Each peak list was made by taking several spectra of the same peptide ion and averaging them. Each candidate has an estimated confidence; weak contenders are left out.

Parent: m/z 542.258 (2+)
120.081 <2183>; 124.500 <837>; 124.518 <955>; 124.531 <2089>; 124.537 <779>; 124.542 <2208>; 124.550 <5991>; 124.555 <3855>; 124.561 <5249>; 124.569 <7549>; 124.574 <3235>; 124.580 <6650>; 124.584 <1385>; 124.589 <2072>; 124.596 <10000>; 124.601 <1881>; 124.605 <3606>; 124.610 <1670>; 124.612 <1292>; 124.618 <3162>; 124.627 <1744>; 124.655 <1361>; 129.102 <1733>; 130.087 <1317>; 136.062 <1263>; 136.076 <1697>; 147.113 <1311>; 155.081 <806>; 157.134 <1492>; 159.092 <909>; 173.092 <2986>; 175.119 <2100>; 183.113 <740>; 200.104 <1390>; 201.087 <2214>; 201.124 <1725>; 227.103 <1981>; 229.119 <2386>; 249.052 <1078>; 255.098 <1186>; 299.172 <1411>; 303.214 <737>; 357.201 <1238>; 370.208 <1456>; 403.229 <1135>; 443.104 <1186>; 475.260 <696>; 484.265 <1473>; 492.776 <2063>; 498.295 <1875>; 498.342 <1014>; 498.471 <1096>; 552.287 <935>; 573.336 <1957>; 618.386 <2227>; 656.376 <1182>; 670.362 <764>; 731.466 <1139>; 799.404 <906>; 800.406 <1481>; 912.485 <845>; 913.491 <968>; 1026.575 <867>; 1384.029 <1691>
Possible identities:
- LDTT[Phospho]GLIDR	0.65
- LDT[Phospho]TGLIDR	0.25
The doubt is over which residue is modified.
Organism: Escherichia coli
Peak labels (top candidate):
175.119,y1
403.229,y3
573.336,y5
229.119,b2
498.295,y4-18
656.376,y6-98
201.124,a2

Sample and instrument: The sample is from Escherichia coli. Fragmentation | HCD.